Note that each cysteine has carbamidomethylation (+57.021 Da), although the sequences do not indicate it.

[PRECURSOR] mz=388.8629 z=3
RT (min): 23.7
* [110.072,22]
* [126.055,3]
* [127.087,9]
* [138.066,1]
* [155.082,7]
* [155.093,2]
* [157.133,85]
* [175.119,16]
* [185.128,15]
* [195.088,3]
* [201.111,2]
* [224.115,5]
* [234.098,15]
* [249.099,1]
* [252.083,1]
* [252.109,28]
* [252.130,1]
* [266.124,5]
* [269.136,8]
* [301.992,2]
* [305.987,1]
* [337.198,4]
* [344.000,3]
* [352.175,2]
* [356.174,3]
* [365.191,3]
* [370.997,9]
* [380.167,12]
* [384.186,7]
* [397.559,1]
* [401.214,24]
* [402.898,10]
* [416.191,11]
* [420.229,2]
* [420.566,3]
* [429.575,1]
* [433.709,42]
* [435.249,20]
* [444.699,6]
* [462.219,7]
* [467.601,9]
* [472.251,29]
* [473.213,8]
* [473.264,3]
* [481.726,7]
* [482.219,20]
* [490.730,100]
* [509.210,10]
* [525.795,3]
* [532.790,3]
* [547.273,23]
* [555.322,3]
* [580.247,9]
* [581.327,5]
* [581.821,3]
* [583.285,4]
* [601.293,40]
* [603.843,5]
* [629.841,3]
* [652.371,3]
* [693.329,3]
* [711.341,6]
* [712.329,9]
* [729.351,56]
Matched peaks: 175.119: y1 +R, 401.214: y3 +PE, 201.111: y3^2, 472.251: y4 +A, 601.293: y5 +E, 729.351: y6 +Q, 433.709: y7^2 +H, 462.219: y8^2 +G, 490.730: y9^2 +G, 547.273: y10^2 +L, 185.128: b2 +AL, 693.329: b7, 384.186: y3-17, 583.285: y5-18, 711.341: y6-18, 712.329: y6-17, 356.174: y6-18^2, 481.726: y9-18^2, 482.219: y9-17^2, 157.133: a2, 195.088: int. GH, 252.109: int. GGH, 266.124: int. HQ, 365.191: int. LGGH, 380.167: int. GGHQ, 110.072: immonium H
Possible sequences: {"ALGGHQEAPER": "99%"}
Mods: none; Chemical formula: C48H77N17O17; Theoretical neutral mass: 1163.5683 Da; Precursor mass error: -1.3 ppm; Intensity explained: 74%; Protein: Corticoliberin (CRH, P06850); Precursor neutral mass: 1163.567 Da; Order taken from the database: P9-E10

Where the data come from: The origin of the sample is Homo sapiens. Peptide fragmentation: HCD.